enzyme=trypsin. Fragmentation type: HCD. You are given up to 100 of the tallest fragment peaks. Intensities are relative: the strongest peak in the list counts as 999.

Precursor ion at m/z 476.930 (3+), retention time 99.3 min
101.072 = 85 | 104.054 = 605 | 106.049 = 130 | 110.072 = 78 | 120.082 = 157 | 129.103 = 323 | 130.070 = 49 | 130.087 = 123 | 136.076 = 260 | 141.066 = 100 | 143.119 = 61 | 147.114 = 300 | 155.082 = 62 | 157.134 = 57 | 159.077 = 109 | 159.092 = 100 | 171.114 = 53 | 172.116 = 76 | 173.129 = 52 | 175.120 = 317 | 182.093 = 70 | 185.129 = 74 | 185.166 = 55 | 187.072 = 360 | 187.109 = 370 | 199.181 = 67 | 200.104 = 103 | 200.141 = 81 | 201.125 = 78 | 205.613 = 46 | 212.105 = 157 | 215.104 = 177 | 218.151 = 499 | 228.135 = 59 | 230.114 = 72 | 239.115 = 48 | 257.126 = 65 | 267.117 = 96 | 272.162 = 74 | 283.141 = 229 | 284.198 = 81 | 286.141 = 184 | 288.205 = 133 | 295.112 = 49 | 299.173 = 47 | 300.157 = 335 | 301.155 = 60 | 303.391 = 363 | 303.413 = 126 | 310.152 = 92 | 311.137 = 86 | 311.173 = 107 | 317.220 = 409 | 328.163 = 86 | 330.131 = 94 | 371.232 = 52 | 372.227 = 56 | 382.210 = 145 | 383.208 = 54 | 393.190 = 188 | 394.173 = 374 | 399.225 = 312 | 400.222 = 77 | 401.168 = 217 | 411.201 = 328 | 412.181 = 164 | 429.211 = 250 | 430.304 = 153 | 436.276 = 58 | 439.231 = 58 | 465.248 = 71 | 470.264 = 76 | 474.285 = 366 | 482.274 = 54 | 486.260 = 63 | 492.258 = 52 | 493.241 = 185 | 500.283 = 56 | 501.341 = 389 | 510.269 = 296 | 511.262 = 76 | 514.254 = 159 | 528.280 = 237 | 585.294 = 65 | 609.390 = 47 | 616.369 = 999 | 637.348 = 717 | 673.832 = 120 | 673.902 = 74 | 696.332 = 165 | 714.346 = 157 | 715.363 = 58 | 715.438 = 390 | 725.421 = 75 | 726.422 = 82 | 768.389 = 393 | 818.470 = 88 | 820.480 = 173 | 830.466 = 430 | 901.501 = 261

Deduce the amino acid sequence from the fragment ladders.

In neutral form, the 3+ precursor at m/z 476.930 has a mass of 1427.768 Da.

y fragments, read from the C-terminus, starting with one water and one proton (19.018):
y1 147.114: +128.096 = K
y2 218.151: +71.037 = A
y3 317.220: +99.069 = V
y4 430.304: +113.084 = L/I
y5 501.341: +71.037 = A
y6 616.369: +115.028 = D
y7 715.438: +99.069 = V
y8 830.466: +115.028 = D
y9 901.501: +71.035 = A
Whole peptide (MH+) minus the last y ion: 527.27 = an unresolved gap

The b-ion series, read from the N-terminus, with a start of 1.007 (one proton):
b2 200.104: +199.097 = a gap (could be A + Q, in either order)
b3 257.126: +57.022 = G
b4 328.163: +71.037 = A
b5 429.211: +101.048 = T
b6 528.280: +99.069 = V
b? 714.346: +186.066 = a gap (could be W, or A + D, or E + G, in either order)

So far the sequence reads <199.097>GATVADVDALVAK, with masses in place of the unread parts. Read L as L or I.

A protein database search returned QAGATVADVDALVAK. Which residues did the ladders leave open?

199.097: QA, 199.096 by calculation
Calculated mass 1427.762 Da; observed 1427.768 Da.

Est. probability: 0.99
Peak assignments: a1+ at 101.072, y1-H2O+ at 129.103, y1-NH3+ at 130.087, y1+ at 147.114, b2-H2O+ at 182.093, b2+ at 200.104, y2-H2O+ at 200.141, y2-NH3+ at 201.125, int. GAT-H2O at 212.105, y2+ at 218.151, int. GAT at 230.114, b3-H2O+ at 239.115, b3+ at 257.126, int. ATV at 272.162, int. ALV at 284.198, int. VAD at 286.141, int. DAL at 300.157, b4-H2O+ at 310.152, b4-NH3+ at 311.137, y3+ at 317.220, b4+ at 328.163, int. DVD at 330.131, int. VDAL at 399.225, int. ADVD at 401.168, b5-H2O+ at 411.201, b5-NH3+ at 412.181, b5+ at 429.211, y4+ at 430.304, a6+ at 500.283, y5+ at 501.341, b6-H2O+ at 510.269, b6+ at 528.280, y6+ at 616.369, b8-H2O+ at 696.332, b8+ at 714.346, y7+ at 715.438, y8+ at 830.466, y9+ at 901.501